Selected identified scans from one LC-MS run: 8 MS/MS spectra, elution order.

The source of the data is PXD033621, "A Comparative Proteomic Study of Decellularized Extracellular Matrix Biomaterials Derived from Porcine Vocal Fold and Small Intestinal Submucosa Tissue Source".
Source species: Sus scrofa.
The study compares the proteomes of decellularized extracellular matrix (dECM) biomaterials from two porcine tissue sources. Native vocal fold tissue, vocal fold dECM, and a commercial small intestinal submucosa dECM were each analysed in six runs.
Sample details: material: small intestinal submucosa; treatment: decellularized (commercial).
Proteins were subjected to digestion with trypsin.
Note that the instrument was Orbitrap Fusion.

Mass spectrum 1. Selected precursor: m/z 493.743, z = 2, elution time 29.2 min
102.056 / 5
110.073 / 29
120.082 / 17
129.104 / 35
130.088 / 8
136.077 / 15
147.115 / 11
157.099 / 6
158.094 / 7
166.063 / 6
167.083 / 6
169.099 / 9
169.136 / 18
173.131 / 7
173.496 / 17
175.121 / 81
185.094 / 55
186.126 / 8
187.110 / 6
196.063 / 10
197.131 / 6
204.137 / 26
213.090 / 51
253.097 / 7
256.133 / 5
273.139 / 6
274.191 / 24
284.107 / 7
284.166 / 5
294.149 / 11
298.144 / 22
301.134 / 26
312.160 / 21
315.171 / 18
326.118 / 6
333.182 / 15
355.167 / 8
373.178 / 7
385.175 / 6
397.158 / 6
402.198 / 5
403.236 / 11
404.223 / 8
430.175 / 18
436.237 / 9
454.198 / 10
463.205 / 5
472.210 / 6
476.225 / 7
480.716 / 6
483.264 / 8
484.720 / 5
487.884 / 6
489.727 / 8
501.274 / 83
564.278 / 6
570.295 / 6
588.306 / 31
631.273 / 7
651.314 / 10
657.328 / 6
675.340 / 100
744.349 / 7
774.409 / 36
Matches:
  DPVSSPAEGK: 99%
Modifications: none
Elemental formula: C41H67N11O17
Theoretical neutral mass: 985.4716 Da
Bond coverage: 9 of 9
Order not fixed by the main ion series: none
Peaks accounted for:
  147.115 y1 +K
  204.137 y2 +G
  333.182 y3 +E
  404.223 y4 +A
  501.274 y5 +P
  588.306 y6 +S
  675.340 y7 +S
  774.409 y8 +V
  436.237 y9++ +P
  213.090 b2 +DP
  312.160 b3 +V
  129.104 y1-H2O
  130.088 y1-NH3
  186.126 y2-H2O
  187.110 y2-NH3
  315.171 y3-H2O
  483.264 y5-H2O
  570.295 y6-H2O
  657.328 y7-H2O
  294.149 b3-H2O
  185.094 a2
  284.166 a3
  169.099 internal PA
  169.136 internal PV-CO
  197.131 internal PV
  256.133 internal SPA
  298.144 internal PAE
  355.167 internal PAEG
  385.175 internal SPAE
  102.056 E immonium

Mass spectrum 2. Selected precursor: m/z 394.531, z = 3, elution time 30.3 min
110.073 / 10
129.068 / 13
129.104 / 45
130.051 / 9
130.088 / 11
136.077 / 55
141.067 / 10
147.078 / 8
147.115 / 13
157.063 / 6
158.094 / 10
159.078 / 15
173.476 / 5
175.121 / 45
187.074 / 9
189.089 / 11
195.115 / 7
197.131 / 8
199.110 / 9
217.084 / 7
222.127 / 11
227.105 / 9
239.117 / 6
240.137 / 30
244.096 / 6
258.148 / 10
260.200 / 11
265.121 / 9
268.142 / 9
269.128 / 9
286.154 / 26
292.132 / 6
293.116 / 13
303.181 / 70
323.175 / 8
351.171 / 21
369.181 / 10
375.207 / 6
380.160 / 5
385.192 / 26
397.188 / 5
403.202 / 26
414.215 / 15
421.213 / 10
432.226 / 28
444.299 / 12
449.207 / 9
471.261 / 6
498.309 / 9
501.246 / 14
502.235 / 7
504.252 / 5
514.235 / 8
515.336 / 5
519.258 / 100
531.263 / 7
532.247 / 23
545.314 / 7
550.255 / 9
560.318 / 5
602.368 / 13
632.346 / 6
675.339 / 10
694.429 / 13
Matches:
  EKYEISEQR: 99%
Modifications: none
Elemental formula: C50H80N14O19
Theoretical neutral mass: 1180.5724 Da
Bond coverage: 7 of 8
Order not fixed by the main ion series: E1-K2
Peaks accounted for:
  175.121 y1 +R
  303.181 y2 +Q
  432.226 y3 +E
  519.258 y4 +S
  632.346 y5 +I
  258.148 b2 +EK
  421.213 b3 +Y
  550.255 b4 +E
  158.094 y1-NH3
  286.154 y2-NH3
  414.215 y3-H2O
  501.246 y4-H2O
  502.235 y4-NH3
  240.137 b2-H2O
  403.202 b3-H2O
  532.247 b4-H2O
  189.089 internal SE-CO
  217.084 internal SE
  265.121 internal YE-CO
  293.116 internal YE
  136.077 Y immonium

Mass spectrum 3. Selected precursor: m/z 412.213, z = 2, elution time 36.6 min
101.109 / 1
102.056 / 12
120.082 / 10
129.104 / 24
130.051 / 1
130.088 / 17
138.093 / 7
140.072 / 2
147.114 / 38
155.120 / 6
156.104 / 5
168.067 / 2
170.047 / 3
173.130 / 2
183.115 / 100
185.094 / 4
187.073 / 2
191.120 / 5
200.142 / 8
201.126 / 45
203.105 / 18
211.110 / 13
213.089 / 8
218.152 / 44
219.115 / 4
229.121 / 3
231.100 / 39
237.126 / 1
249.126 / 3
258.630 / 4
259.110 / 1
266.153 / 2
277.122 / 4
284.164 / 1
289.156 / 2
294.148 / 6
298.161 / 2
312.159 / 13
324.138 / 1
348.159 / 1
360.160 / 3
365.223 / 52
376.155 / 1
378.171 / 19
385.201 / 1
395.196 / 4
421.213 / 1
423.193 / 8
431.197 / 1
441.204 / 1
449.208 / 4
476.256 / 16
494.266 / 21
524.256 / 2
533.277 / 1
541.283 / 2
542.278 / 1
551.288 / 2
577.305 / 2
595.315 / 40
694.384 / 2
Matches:
  EVTEFAK: 99%
Modifications: none
Elemental formula: C37H58N8O13
Theoretical neutral mass: 822.4123 Da
Bond coverage: 6 of 6
Order not fixed by the main ion series: none
Peaks accounted for:
  147.114 y1 +K
  218.152 y2 +A
  365.223 y3 +F
  494.266 y4 +E
  595.315 y5 +T
  298.161 y5++
  694.384 y6 +V
  229.121 b2 +EV
  129.104 y1-H2O
  130.088 y1-NH3
  200.142 y2-H2O
  476.256 y4-H2O
  577.305 y5-H2O
  289.156 y5-H2O++
  211.110 b2-H2O
  312.159 b3-H2O
  441.204 b4-H2O
  102.056 a1
  201.126 a2
  191.120 internal FA-CO
  203.105 internal TE-CO
  213.089 internal TE-H2O
  219.115 internal FA
  231.100 internal TE
  249.126 internal EF-CO
  259.110 internal EF-H2O
  277.122 internal EF
  348.159 internal EFA
  360.160 internal TEF-H2O
  378.171 internal TEF
  449.208 internal TEFA
  101.109 K immonium
  120.082 F immonium

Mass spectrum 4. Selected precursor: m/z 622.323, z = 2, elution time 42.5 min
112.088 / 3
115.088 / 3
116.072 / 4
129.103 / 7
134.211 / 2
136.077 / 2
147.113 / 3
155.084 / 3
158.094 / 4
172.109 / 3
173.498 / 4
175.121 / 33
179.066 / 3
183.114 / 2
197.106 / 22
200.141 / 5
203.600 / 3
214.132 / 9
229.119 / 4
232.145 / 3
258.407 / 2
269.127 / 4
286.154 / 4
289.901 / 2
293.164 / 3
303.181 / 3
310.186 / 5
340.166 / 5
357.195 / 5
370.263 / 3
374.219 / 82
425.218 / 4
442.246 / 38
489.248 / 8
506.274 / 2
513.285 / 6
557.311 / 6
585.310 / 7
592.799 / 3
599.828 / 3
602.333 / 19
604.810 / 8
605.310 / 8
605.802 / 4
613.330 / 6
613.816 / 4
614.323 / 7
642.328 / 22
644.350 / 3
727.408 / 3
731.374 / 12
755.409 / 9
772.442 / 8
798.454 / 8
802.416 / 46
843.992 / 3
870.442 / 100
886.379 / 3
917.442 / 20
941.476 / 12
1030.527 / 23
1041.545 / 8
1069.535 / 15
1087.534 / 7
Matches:
  GRLDAELDAQR: 99%
Modifications: none
Elemental formula: C50H86N18O19
Theoretical neutral mass: 1242.6317 Da
Bond coverage: 9 of 10
Order not fixed by the main ion series: G1-R2
Peaks accounted for:
  175.121 y1 +R
  303.181 y2 +Q
  374.219 y3 +A
  489.248 y4 +D
  602.333 y5 +L
  731.374 y6 +E
  802.416 y7 +A
  917.442 y8 +D
  1030.527 y9 +L
  214.132 b2 +GR
  442.246 b4 +LD
  513.285 b5 +A
  642.328 b6 +E
  755.409 b7 +L
  870.442 b8 +D
  941.476 b9 +A
  1069.535 b10 +Q
  158.094 y1-NH3
  286.154 y2-NH3
  357.195 y3-NH3
  585.310 y5-NH3
  197.106 b2-NH3
  425.218 b4-NH3
  1041.545 a10
  613.330 prec-H2O++
  613.816 prec-NH3++
  229.119 internal LD
  112.088 R-NH3 immonium

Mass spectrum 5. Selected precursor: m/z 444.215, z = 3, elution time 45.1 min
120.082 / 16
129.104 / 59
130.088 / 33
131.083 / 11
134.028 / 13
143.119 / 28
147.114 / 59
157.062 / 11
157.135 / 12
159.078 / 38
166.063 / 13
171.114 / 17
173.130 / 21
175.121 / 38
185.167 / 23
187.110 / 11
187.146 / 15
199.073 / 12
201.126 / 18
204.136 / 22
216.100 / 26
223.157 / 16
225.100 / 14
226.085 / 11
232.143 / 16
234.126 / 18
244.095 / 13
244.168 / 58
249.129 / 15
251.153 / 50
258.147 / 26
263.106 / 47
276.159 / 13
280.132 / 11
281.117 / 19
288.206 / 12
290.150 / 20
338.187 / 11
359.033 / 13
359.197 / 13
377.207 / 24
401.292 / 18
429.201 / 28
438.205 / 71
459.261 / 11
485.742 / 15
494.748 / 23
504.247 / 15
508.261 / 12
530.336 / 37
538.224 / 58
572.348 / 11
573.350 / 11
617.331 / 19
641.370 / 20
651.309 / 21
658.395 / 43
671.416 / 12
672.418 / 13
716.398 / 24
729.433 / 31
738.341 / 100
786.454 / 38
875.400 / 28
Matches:
  NEVLHSIC[+58.0055]TEK: 99%
Modifications: carboxymethylation on C8
Elemental formula: C55H91N15O21S
Theoretical neutral mass: 1329.6235 Da
Bond coverage: 9 of 10
Order not fixed by the main ion series: N1-E2
Peaks accounted for:
  147.114 y1 +K
  276.159 y2 +E
  377.207 y3 +T
  538.224 y4 +C[+58.0055]
  651.309 y5 +I
  738.341 y6 +S
  875.400 y7 +H
  438.205 y7++
  494.748 y8++ +L
  244.095 b2 +NE
  129.104 y1-H2O
  130.088 y1-NH3
  258.147 y2-H2O
  359.197 y3-H2O
  429.201 y7-H2O++
  485.742 y8-H2O++
  226.085 b2-H2O
  216.100 a2
  338.187 internal LHS
Likely co-fragmented peptide: TGAQELLR/2 at m/z 444.25, with b2 159.078, y1 175.121, y2 288.206, y3 401.292, y4 530.336, y5 658.395, y6 729.433, y7 786.454

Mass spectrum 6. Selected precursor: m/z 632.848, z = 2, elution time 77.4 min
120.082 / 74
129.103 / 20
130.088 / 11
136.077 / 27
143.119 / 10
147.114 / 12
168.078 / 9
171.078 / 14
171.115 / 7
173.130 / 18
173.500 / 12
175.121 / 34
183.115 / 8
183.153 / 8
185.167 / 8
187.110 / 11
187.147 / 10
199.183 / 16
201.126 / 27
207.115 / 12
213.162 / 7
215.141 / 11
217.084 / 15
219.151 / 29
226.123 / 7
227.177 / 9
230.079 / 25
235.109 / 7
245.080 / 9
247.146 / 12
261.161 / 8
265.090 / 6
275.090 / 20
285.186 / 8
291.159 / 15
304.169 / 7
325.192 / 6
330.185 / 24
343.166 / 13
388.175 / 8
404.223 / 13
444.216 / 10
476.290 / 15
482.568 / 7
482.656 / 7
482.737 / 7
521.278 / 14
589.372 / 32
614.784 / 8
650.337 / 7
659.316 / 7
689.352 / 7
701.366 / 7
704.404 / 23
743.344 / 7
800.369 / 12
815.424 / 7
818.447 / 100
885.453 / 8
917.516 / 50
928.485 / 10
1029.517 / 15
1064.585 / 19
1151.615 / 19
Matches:
  LSFVNDLTVTR: 99%
Modifications: none
Elemental formula: C56H93N15O18
Theoretical neutral mass: 1263.6823 Da
Bond coverage: 8 of 10
Order not fixed by the main ion series: T8-T10
Peaks accounted for:
  175.121 y1 +R
  476.290 y4 +TVT
  589.372 y5 +L
  704.404 y6 +D
  818.447 y7 +N
  917.516 y8 +V
  1064.585 y9 +F
  1151.615 y10 +S
  201.126 b2 +LS
  183.115 b2-H2O
  330.185 b3-H2O
  659.316 b6-NH3
  173.130 a2
  187.147 internal LT-CO
  207.115 internal SF-CO
  215.141 internal LT
  219.151 internal FV-CO
  230.079 internal ND
  235.109 internal SF
  247.146 internal FV
  343.166 internal NDL
  444.216 internal NDLT
  120.082 F immonium

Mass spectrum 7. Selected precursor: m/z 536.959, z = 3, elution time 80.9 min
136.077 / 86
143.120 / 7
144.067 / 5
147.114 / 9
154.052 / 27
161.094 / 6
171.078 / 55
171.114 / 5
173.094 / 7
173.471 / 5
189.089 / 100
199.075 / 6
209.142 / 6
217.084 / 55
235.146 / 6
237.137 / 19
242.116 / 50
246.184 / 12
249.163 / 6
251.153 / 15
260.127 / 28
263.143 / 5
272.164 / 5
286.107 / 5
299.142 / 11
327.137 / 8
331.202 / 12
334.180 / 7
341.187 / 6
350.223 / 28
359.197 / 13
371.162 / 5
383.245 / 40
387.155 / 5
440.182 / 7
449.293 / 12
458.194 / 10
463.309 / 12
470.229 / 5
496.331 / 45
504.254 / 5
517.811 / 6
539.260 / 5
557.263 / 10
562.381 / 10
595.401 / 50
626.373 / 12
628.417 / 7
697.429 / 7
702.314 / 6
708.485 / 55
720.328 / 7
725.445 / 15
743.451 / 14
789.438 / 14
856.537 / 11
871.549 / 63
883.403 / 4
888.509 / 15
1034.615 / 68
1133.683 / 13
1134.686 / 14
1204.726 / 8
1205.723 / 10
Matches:
  SESTAVYYLVLHVK: 99%
Modifications: none
Elemental formula: C75H117N17O22
Theoretical neutral mass: 1607.8559 Da
Bond coverage: 11 of 13
Order not fixed by the main ion series: S1-E2, S3-T4
Peaks accounted for:
  147.114 y1 +K
  246.184 y2 +V
  383.245 y3 +H
  496.331 y4 +L
  595.401 y5 +V
  708.485 y6 +L
  871.549 y7 +Y
  1034.615 y8 +Y
  517.811 y8++
  1133.683 y9 +V
  1204.726 y10 +A
  217.084 b2 +SE
  199.075 b2-H2O
  286.107 b3-H2O
  387.155 b4-H2O
  458.194 b5-H2O
  557.263 b6-H2O
  720.328 b7-H2O
  189.089 a2
  143.120 internal AV-CO
  171.114 internal AV
  173.094 internal TA
  209.142 internal HV-CO
  235.146 internal VY-CO
  237.137 internal HV
  242.116 internal STA-H2O
  251.153 internal LH
  260.127 internal STA
  263.143 internal VY
  272.164 internal TAV
  299.142 internal YY-CO
  327.137 internal YY
  334.180 internal AVY
  350.223 internal VLH
  359.197 internal STAV
  449.293 internal VLHV
  463.309 internal LVLH
  136.077 Y immonium
  1134.686 y9 isotope
  1205.723 y10 isotope

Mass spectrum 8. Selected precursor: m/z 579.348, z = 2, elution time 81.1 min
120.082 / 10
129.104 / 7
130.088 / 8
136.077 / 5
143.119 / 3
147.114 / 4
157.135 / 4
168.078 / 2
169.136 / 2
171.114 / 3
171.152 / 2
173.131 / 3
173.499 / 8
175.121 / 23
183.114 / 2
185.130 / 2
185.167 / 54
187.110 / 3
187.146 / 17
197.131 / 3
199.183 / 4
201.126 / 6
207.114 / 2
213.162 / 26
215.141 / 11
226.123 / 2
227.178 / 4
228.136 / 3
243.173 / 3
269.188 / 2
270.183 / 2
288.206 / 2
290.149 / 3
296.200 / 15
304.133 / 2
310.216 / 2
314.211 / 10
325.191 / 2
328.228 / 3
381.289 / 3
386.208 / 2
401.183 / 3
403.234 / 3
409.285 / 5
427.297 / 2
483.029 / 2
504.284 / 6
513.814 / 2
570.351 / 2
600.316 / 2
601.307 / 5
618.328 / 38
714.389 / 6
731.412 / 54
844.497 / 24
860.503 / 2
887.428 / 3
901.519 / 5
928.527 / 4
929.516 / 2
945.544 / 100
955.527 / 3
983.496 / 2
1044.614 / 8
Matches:
  LVTLLNTLDR: 99%
Modifications: none
Elemental formula: C51H92N14O16
Theoretical neutral mass: 1156.6816 Da
Bond coverage: 9 of 9
Order not fixed by the main ion series: none
Peaks accounted for:
  175.121 y1 +R
  290.149 y2 +D
  403.234 y3 +L
  504.284 y4 +T
  618.328 y5 +N
  731.412 y6 +L
  844.497 y7 +L
  945.544 y8 +T
  1044.614 y9 +V
  213.162 b2 +LV
  314.211 b3 +T
  427.297 b4 +L
  386.208 y3-NH3
  600.316 y5-H2O
  601.307 y5-NH3
  714.389 y6-NH3
  928.527 y8-NH3
  296.200 b3-H2O
  409.285 b4-H2O
  185.167 a2
  570.351 prec-H2O++
  173.131 internal VT-CO
  183.114 internal VT-H2O
  187.146 internal TL-CO
  197.131 internal TL-H2O
  199.183 internal LL-CO
  201.126 internal VT
  215.141 internal TL
  227.178 internal LL
  228.136 internal LN
  310.216 internal TLL-H2O
  328.228 internal TLL